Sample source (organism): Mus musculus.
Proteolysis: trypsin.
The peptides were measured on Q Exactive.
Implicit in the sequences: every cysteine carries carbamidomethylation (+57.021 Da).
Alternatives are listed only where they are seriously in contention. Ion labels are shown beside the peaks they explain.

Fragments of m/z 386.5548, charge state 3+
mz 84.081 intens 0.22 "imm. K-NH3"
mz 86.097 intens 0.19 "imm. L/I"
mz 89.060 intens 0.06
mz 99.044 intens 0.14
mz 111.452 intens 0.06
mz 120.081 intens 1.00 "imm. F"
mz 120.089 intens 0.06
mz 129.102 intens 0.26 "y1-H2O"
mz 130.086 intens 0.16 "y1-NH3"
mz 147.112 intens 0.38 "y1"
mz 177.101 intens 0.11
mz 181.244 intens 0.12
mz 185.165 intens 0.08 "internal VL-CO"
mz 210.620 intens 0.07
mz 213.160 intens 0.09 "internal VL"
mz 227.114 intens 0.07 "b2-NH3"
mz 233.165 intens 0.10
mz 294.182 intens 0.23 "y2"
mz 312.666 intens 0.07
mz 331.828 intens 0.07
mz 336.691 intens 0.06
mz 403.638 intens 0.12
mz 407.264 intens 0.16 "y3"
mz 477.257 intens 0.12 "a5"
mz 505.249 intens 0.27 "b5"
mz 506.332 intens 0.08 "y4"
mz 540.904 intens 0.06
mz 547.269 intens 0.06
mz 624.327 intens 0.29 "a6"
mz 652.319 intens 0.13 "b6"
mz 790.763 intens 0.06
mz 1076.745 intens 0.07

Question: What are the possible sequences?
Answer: {"SRGFGFVLFK": "confident, 99%"}